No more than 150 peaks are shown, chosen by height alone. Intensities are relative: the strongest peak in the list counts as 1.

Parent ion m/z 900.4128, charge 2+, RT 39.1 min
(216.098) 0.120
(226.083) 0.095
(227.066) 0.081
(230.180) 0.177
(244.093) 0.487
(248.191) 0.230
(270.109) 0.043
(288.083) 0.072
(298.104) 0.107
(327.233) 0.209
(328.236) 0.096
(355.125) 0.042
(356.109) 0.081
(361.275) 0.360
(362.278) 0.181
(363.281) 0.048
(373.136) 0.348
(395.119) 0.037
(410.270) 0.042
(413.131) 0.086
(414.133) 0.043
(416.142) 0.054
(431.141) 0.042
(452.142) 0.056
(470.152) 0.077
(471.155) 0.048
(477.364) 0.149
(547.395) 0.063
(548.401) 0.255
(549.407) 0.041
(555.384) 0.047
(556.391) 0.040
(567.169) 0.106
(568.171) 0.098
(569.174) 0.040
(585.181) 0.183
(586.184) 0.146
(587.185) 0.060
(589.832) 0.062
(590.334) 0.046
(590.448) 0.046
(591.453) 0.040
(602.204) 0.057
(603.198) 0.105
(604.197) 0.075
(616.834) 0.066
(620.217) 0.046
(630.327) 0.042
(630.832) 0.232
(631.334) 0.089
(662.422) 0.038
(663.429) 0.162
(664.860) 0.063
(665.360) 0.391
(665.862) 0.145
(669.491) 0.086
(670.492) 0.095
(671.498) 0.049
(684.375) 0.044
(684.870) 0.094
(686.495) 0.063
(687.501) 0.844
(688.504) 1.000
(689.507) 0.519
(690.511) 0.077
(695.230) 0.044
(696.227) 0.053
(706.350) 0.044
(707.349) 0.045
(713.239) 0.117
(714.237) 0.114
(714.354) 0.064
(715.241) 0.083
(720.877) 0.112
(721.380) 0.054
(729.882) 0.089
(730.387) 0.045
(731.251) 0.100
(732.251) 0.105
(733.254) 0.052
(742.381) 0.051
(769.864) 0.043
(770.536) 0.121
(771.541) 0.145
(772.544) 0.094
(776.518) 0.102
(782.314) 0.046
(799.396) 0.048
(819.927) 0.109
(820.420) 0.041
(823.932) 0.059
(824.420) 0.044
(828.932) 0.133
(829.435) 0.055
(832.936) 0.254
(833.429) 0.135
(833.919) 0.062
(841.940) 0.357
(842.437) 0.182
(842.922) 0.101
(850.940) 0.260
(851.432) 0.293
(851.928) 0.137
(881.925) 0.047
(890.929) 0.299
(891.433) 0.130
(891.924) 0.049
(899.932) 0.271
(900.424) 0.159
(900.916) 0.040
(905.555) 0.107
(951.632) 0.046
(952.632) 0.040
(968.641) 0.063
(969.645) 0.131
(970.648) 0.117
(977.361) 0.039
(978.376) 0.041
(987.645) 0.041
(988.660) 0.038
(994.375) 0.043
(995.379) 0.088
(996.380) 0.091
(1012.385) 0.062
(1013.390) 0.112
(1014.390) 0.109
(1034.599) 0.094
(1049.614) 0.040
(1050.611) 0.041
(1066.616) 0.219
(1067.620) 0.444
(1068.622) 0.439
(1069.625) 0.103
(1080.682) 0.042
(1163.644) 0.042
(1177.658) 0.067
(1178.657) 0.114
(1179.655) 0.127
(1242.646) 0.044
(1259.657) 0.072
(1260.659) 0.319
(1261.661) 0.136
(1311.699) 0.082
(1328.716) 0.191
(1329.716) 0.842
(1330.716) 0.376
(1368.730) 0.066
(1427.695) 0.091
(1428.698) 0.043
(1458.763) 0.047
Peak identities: 216.098 a2, 226.083 b2-H2O, 227.066 b2-NH3, 230.180 y2-H2O, 244.093 b2, 248.191 y2, 327.233 internal-PK[Label:2H(4)]P, 328.236 internal-PK[Label:2H(4)]P M+1, 355.125 b3-H2O, 356.109 b3-NH3, 373.136 b3, 477.364 y4, 548.401 y5, 549.407 y5 M+1, 616.834 y11-H3PO4^2, 663.429 y6, 665.360 y12-H3PO4^2, 665.862 y12-H3PO4^2 M+1, 714.354 y12^2, 729.882 y13-H3PO4^2, 730.387 y13-H3PO4^2 M+1, 769.864 y13-H2O^2, 776.518 y7, 905.555 y8, 1034.599 y9, 1163.644 y10, 1329.716 y12-H3PO4, 1330.716 y12-H3PO4 M+1, 1427.695 y12, 1428.698 y12 M+1, 1458.763 y13-H3PO4
Proposed peptide: NEEPS[Phospho]EEEIDAPK[Label:2H(4)]PK[Label:2H(4)] - 0.99
Modifications: phosphorylation on S5, a SILAC label on K13 and a SILAC label on K15
Chemical formula: C72H107[2H]8N18O33P
Calculated monoisotopic mass: 1798.8114 Da
Error: -0.2 ppm
Cleavages seen: 10 of 14
Protein match: Nucleolar RNA helicase 2 (DDX21, Q9NR30)
Organism: Homo sapiens
Stretches of unproven order: N1-E2, P4-S5, P12-K13, P14-K15

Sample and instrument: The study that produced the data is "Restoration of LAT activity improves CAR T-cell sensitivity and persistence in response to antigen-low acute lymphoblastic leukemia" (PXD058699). Source organism: Homo sapiens. Sample conditions: strain: Jurkat (CD22BBz CAR clone) co-incubated with NALM6; material: cells; time: 15 min co-incubation; extract: phosphopeptides (TiO2 and Fe-NTA enrichment); fraction: high pH fraction 5. Proteolysis: trypsin. These are HCD spectra acquired on Q Exactive HF-X.